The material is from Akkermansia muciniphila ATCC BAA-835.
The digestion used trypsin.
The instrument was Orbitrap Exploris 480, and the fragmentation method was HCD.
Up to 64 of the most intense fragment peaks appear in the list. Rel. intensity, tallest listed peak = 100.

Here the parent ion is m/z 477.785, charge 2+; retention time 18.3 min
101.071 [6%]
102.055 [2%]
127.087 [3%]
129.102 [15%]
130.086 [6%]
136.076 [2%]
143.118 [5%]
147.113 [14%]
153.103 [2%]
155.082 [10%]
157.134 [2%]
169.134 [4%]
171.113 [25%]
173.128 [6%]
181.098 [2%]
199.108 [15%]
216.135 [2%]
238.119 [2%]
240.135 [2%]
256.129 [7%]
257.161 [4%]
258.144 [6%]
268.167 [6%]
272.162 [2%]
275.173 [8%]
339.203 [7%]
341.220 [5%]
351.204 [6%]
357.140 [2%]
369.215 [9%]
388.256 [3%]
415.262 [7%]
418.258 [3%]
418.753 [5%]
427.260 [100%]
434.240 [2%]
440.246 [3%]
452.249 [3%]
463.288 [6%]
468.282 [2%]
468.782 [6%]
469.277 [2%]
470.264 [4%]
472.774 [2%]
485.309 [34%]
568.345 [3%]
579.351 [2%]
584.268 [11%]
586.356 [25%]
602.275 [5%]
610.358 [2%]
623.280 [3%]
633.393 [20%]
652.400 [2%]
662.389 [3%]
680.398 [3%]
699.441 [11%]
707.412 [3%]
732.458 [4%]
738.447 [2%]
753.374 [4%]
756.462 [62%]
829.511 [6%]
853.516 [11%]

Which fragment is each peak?
147.113: y1 +K, 275.173: y2 +Q, 388.256: y3 +L, 485.309: y4 +P, 586.356: y5 +T, 699.441: y6 +L, 756.462: y7 +G, 853.516: y8 +P, 427.260: y8^2+, 199.108: b2 +TP, 256.129: b3 +G, 369.215: b4 +L, 470.264: b5 +T, 680.398: b7 +PL, 129.102: y1-H2O, 130.086: y1-NH3, 257.161: y2-H2O, 258.144: y2-NH3, 468.282: y4-NH3, 568.345: y5-H2O, 341.220: y6-H2O^2+, 738.447: y7-H2O, 418.258: y8-H2O^2+, 181.098: b2-H2O, 238.119: b3-H2O, 351.204: b4-H2O, 452.249: b5-H2O, 662.389: b7-H2O, 171.113: a2, 652.400: a7, 468.782: precursor-H2O^2+, 127.087: internal PG-CO, 155.082: internal PG, 268.167: internal PGL, 272.162: internal GLT, 339.203: internal PLQ, 579.351: internal PGLTPL, 101.071: imm(Q)

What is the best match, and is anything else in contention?
TPGLTPLQK, 99%
Another precursor seems to contribute: QSSALDPVGITSKK (3+), giving 463.288: y4, 602.275: b6, 633.393: y6, 732.458: y7, 829.511: y8